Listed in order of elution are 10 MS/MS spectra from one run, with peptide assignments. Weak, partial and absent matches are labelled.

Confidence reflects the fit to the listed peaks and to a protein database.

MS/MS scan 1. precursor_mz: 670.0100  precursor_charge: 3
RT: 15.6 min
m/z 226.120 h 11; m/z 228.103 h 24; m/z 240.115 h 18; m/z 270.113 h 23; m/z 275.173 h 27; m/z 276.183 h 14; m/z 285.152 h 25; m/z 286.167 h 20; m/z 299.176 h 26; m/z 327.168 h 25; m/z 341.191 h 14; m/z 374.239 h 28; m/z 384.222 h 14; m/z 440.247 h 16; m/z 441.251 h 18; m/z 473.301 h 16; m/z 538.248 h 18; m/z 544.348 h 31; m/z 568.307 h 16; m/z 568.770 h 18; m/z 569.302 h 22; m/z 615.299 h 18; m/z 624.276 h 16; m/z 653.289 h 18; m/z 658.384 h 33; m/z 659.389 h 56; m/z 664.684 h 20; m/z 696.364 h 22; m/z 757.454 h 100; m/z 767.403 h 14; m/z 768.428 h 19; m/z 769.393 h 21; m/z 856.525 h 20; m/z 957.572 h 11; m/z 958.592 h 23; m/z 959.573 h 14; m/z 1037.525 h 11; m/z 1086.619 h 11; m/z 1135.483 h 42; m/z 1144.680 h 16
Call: TGS[Phospho]VLQQAGETVVNAVVGAK
Est. probability: 60%
Lower-ranked matches: T[Phospho]GSVLQQAGETVVNAVVGAK 40%
Ions assigned under the best match:
- 275.173: y3
- 374.239: y4
- 473.301: y5
- 544.348: y6
- 658.384: y7
- 757.454: y8
- 856.525: y9
- 957.572: y10
- 1086.619: y11
- 327.168: b4-H3PO4
- 440.247: b5-H3PO4
- 568.307: b6-H3PO4
- 696.364: b7-H3PO4
- 767.403: b8-H3PO4
- 1135.483: b11-NH3
- 384.222: internal VVNA

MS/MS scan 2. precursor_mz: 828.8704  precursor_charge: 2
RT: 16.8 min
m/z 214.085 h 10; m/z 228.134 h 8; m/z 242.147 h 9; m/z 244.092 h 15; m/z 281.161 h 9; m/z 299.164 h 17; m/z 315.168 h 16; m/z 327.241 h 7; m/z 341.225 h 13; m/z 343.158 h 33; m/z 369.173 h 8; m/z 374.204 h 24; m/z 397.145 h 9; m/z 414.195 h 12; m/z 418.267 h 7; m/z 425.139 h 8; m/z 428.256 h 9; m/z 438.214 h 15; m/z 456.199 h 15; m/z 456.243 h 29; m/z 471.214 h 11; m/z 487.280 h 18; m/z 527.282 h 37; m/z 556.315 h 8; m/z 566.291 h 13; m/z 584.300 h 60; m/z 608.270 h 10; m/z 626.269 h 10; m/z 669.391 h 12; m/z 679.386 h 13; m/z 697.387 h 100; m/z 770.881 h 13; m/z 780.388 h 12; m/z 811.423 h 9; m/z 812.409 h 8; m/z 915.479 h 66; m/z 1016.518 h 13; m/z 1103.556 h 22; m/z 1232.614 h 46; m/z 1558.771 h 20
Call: S[Phospho]SGIESTPAEAEALSK
Est. probability: 75%
Lower-ranked matches: SS[Phospho]GIESTPAEAEALSK 15%
Ions assigned under the best match:
- 418.267: y4
- 915.479: y9
- 1016.518: y10
- 1103.556: y11
- 1232.614: y12
- 425.139: b4
- 214.085: b3-H3PO4
- 397.145: a4

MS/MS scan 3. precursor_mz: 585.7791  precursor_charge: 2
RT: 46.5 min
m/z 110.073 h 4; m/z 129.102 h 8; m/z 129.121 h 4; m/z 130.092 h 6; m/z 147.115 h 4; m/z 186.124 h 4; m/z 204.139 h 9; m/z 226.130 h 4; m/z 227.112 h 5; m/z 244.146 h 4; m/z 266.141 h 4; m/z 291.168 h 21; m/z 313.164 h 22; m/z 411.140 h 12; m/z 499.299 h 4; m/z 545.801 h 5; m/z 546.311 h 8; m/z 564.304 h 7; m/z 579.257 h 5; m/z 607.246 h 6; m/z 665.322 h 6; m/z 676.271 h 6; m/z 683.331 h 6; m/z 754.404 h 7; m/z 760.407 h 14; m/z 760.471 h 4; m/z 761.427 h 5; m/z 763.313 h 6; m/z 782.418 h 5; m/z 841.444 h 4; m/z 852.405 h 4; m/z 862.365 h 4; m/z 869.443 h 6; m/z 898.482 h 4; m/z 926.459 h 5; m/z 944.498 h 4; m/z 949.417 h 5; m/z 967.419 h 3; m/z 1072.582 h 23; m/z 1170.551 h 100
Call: SRS[Phospho]PVSSVSGK
Est. probability: 95%
Lower-ranked matches: none in contention
Cleavages seen: 6 of 10
Ions assigned:
- 147.115: y1
- 204.139: y2
- 291.168: y3
- 564.304: y6
- 760.407: y8
- 244.146: b2
- 411.140: b3
- 967.419: b9
- 129.102: y1-H2O
- 186.124: y2-H2O
- 226.130: b2-H2O
- 227.112: b2-NH3
- 313.164: b3-H3PO4
- 676.271: b6-H2O
- 763.313: b7-H2O
- 782.418: b8-H3PO4
- 862.365: b8-H2O
- 869.443: b9-H3PO4
- 949.417: b9-H2O
- 926.459: b10-H3PO4
- 1170.551: p

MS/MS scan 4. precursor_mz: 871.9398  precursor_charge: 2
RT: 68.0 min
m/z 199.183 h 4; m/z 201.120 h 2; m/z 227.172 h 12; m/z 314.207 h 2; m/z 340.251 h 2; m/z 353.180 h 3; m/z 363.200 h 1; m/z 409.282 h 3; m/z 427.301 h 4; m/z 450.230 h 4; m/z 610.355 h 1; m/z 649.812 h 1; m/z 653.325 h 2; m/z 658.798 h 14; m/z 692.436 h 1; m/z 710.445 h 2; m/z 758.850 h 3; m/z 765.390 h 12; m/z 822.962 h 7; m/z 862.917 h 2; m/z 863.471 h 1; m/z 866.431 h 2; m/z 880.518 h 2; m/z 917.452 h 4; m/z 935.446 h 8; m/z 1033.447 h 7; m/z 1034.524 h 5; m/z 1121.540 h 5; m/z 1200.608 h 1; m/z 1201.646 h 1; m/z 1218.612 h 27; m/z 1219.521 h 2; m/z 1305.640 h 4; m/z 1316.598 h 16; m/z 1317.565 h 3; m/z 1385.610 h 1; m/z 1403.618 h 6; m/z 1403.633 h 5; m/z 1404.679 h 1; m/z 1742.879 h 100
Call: LLISPSVS[Phospho]TPAFSSTR
Est. probability: 90%
Lower-ranked matches: LLISPSVST[Phospho]PAFSSTR 10%
Cleavages seen: 9 of 15 | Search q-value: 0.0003
Ions assigned under the best match:
- 363.200: y3
- 450.230: y4
- 765.390: y7
- 866.431: y8
- 1033.447: y9
- 1219.521: y11
- 1316.598: y12
- 658.798: y12++
- 1403.618: y13
- 758.850: y14++
- 227.172: b2
- 710.445: b7
- 935.446: y9-H3PO4
- 1034.524: y10-H3PO4
- 1121.540: y11-H3PO4
- 1218.612: y12-H3PO4
- 1305.640: y13-H3PO4
- 1385.610: y13-H2O
- 653.325: y13-H3PO4++
- 409.282: b4-H2O
- 692.436: b7-H2O
- 880.518: b9-H3PO4
- 199.183: a2
- 822.962: p-H3PO4++
- 1742.879: p
- 314.207: internal LIS

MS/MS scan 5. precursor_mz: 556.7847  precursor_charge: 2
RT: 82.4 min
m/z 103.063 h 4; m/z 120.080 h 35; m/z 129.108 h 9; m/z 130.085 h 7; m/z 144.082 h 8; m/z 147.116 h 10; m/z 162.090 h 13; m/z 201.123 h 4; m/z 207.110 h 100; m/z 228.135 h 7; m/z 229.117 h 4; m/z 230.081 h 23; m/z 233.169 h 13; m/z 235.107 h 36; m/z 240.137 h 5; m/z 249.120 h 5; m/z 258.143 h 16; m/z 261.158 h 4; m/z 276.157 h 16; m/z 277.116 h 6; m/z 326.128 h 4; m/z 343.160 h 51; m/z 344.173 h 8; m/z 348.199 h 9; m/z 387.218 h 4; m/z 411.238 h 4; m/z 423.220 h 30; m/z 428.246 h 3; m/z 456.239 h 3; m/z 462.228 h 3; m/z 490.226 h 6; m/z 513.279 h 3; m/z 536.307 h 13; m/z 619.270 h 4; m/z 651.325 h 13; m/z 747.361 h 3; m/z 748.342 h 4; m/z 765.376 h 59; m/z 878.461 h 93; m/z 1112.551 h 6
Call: FSILQDDFK
Est. probability: 90%
Lower-ranked matches: none in contention
Cleavages seen: 2 of 8 | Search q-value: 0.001
Ions assigned:
- 765.376: y6
- 878.461: y7
- 235.107: b2
- 130.085: y1-NH3
- 747.361: y6-H2O
- 207.110: a2
- 201.123: internal SI
- 120.080: imm. F

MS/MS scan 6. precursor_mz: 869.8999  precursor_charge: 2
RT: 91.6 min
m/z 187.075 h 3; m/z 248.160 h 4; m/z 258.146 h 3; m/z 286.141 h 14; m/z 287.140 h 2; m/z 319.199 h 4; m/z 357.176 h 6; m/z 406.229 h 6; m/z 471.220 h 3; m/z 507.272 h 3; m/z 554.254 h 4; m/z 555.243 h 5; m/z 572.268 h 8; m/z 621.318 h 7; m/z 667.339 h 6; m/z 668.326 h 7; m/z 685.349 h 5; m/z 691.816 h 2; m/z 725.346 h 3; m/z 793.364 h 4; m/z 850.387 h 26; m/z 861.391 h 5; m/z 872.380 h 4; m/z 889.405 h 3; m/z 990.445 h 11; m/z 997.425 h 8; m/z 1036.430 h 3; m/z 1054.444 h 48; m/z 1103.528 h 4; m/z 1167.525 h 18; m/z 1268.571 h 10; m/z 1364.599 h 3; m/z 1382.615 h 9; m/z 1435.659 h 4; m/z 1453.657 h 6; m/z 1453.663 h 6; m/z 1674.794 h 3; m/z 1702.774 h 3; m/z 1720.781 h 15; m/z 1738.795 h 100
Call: DAVANTLGM[Oxidation]GGDNTSATK
Est. probability: 95%
Lower-ranked matches: DAVANTLGM[Oxidation]GGDNTSTAK 5%
Cleavages seen: 14 of 17 | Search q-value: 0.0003
Ions assigned under the best match:
- 248.160: y2
- 319.199: y3
- 406.229: y4
- 507.272: y5
- 621.318: y6
- 793.364: y8
- 850.387: y9
- 997.425: y10
- 1054.444: y11
- 1167.525: y12
- 1268.571: y13
- 1382.615: y14
- 691.816: y14++
- 1453.657: y15
- 187.075: b2
- 286.141: b3
- 357.176: b4
- 471.220: b5
- 572.268: b6
- 685.349: b7
- 889.405: b9
- 990.445: y11-CH4SO
- 1036.430: y11-H2O
- 1103.528: y12-CH4SO
- 1364.599: y14-H2O
- 1435.659: y15-H2O
- 554.254: b6-H2O
- 555.243: b6-NH3
- 667.339: b7-H2O
- 668.326: b7-NH3
- 725.346: b8-NH3
- 872.380: b9-NH3
- 258.146: a3
- 861.391: p-NH3++
- 1738.795: p

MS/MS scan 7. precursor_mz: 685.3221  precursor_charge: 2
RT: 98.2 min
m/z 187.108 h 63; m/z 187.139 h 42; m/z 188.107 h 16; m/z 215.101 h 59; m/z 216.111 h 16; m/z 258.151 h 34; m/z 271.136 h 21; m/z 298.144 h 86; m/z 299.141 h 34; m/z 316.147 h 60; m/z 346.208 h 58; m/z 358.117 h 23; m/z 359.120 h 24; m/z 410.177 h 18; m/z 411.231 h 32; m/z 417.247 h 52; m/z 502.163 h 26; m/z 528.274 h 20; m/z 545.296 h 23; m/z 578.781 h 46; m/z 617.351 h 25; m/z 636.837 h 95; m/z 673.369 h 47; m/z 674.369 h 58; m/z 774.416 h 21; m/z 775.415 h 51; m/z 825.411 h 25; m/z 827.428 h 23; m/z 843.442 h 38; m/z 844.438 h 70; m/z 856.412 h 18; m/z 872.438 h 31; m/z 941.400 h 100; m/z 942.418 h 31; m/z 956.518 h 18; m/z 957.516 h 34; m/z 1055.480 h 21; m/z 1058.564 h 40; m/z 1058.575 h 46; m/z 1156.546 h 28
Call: DVTLS[Phospho]TGAQAAQK
Est. probability: 95%
Lower-ranked matches: DVTLST[Phospho]GAQAAQK 5%
Cleavages seen: 8 of 12 | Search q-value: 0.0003
Ions assigned under the best match:
- 346.208: y3
- 417.247: y4
- 545.296: y5
- 673.369: y7
- 774.416: y8
- 941.400: y9
- 215.101: b2
- 316.147: b3
- 528.274: y5-NH3
- 843.442: y9-H3PO4
- 956.518: y10-H3PO4
- 298.144: b3-H2O
- 411.231: b4-H2O
- 187.108: a2

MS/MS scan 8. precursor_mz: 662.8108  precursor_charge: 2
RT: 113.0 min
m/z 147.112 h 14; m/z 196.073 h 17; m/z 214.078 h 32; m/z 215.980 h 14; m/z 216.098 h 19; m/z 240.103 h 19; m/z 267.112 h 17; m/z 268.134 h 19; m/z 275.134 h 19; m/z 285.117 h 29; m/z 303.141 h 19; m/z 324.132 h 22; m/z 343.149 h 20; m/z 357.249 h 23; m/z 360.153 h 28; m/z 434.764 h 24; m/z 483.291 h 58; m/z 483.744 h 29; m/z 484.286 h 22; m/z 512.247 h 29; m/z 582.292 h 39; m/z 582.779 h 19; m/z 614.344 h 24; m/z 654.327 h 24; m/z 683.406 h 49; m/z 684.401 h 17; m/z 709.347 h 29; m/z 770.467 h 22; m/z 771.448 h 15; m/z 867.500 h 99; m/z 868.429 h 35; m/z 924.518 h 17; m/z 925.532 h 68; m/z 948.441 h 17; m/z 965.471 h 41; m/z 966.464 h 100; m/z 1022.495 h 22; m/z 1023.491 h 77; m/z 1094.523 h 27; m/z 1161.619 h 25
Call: GSSAGPSSLGS[Phospho]PLK
Est. probability: 98%
Lower-ranked matches: none in contention
Cleavages seen: 5 of 13
Ions assigned:
- 147.112: y1
- 357.249: y3
- 868.429: y8
- 965.471: y9
- 1022.495: y10
- 360.153: b5
- 483.291: y5-H3PO4
- 683.406: y7-H3PO4
- 867.500: y9-H3PO4
- 948.441: y9-NH3
- 924.518: y10-H3PO4
- 214.078: b3-H2O
- 285.117: b4-H2O
- 216.098: internal SAG

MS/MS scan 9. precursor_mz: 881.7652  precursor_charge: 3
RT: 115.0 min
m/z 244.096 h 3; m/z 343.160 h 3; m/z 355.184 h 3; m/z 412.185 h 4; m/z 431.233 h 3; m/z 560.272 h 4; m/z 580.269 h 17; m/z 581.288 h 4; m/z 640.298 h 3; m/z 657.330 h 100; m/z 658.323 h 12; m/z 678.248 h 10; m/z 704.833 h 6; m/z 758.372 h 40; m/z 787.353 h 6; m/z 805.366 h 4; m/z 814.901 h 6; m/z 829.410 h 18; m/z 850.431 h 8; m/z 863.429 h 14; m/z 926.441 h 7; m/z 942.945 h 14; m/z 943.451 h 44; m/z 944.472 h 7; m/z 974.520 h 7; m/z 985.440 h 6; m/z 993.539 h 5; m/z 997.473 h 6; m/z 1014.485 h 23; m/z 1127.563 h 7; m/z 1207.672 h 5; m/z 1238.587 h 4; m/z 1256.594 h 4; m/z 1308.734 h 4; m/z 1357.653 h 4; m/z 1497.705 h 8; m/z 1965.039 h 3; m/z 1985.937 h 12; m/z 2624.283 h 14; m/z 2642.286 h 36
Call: [Acetyl]-MVVAEWAAGTWLRDAWGDPSQVR
Est. probability: 60%
Lower-ranked matches: another sequence or form 40%
Ions assigned:
- 758.372: y7
- 944.472: y8
- 1357.653: b12
- 814.901: b14++
- 850.431: b15++
- 943.451: b16++
- 926.441: y8-H2O
- 997.473: y9-H2O
- 863.429: y15-H2O++
- 1127.563: y20-H2O++

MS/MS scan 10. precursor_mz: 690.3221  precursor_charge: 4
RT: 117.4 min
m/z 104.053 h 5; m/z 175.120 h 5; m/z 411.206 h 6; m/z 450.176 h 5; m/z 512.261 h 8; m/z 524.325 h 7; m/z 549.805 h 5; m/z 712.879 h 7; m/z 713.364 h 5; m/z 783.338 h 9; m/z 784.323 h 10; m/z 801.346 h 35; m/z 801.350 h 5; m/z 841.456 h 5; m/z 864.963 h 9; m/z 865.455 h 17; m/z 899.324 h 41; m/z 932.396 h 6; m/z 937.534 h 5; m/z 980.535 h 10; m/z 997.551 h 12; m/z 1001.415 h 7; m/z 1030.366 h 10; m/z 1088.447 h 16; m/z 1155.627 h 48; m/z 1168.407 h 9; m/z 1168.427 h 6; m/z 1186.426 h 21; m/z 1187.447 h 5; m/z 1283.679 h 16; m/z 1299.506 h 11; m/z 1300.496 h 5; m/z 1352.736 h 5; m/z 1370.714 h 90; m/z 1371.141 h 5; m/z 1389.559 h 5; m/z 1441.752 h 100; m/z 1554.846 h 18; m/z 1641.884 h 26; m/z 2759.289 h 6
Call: RNAS[Phospho]TSSDMSSLASQGTPSNSAPLRR
Est. probability: 40%
Lower-ranked matches: RNASTS[Phospho]SDMSSLASQGTPSNSAPLRR 30%; RNAST[Phospho]SSDMSSLASQGTPSNSAPLRR 15%; RNASTSS[Phospho]DMSSLASQGTPSNSAPLRR 10%
Ions assigned under the best match:
- 175.120: y1
- 997.551: y9
- 549.805: y10++
- 1155.627: y11
- 1283.679: y12
- 1370.714: y13
- 1441.752: y14
- 1554.846: y15
- 1641.884: y16
- 864.963: y17++
- 899.324: b8
- 1030.366: b9
- 524.325: y4-NH3
- 980.535: y9-NH3
- 712.879: y14-NH3++
- 411.206: b4-H3PO4
- 512.261: b5-H3PO4
- 801.350: b8-H3PO4
- 932.396: b9-H3PO4
- 1186.426: b11-H2O
- 1299.506: b12-H2O
- 1300.496: b12-NH3
- 104.053: imm. M

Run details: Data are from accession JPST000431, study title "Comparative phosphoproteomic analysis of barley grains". Experimental condition: organism: Hordeum vulgare; material: seed embryo; extract: phosphopeptide enrichment (HAMMOC). The protein sample was treated with trypsin for digestion. Instrument: TripleTOF 5600.